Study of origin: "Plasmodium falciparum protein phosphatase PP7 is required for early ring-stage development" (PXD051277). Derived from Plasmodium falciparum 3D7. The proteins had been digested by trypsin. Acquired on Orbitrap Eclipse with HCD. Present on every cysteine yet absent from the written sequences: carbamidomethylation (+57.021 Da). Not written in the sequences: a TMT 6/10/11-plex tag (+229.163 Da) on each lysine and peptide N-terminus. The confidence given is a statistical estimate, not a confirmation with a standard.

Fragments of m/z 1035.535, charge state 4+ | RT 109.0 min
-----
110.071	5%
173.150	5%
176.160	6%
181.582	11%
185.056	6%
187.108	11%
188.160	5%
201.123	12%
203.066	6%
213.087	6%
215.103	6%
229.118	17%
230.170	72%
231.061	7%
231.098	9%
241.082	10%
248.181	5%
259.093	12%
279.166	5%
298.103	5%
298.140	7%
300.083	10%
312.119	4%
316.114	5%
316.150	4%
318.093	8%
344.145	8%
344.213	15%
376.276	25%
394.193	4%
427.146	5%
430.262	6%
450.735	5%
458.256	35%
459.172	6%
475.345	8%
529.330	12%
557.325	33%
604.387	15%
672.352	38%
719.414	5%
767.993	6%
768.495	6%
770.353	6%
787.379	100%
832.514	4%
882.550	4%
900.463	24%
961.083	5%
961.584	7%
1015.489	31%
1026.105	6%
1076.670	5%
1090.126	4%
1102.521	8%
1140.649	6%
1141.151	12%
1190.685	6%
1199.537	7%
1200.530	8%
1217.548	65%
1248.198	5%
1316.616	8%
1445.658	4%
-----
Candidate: NNVDDLDSDVEEADVTEESAVETKKDEVK, almost certain
PTMs: only the fixed ones | Formula: C163[13C]16H292N38[15N]4O68 | Monoisotopic mass: 4138.1100 Da | Cleavages seen: 21 of 28 | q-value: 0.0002 | Neutral mass: 4138.111 Da | Residues whose order the peaks leave open: E12-V15, S19-V21, T23-K24
What each peak is:
| m/z | ion |
|---|---|
| 376.28 | y1 |
| 475.35 | y2 |
| 604.39 | y3 |
| 719.41 | y4 |
| 1076.67 | y5 |
| 767.99 | y7++ |
| 832.51 | y8++ |
| 961.08 | y11++ |
| 1090.13 | y13++ |
| 1140.65 | y14++ |
| 344.21 | b1 |
| 458.26 | b2 |
| 557.33 | b3 |
| 672.35 | b4 |
| 787.38 | b5 |
| 900.46 | b6 |
| 1015.49 | b7 |
| 1102.52 | b8 |
| 1217.55 | b9 |
| 1316.62 | b10 |
| 1445.66 | b11 |
| 770.35 | b5-NH3 |
| 1199.54 | b9-H2O |
| 1200.53 | b9-NH3 |
| 430.26 | a2 |
| 529.33 | a3 |
| 185.06 | int. DS-H2O |
| 187.11 | int. VD-CO |
| 201.12 | int. VT |
| 203.07 | int. DS |
| 213.09 | int. TE-H2O |
| 215.10 | int. VD |
| 229.12 | int. DL |
| 231.06 | int. DD |
| 231.10 | int. TE |
| 241.08 | int. EE-H2O |
| 259.09 | int. EE |
| 298.10 | int. EAD-H2O |
| 298.14 | int. LDS-H2O |
| 300.08 | int. DSD-H2O |
| 316.11 | int. EAD |
| 316.15 | int. LDS |
| 318.09 | int. DSD |
| 344.15 | int. DDL |
| 459.17 | int. DDLD |
| 230.17 | cleaved tag |
| 768.50 | y7++ isotope |
| 961.58 | y11++ isotope |
| 1141.15 | y14++ isotope |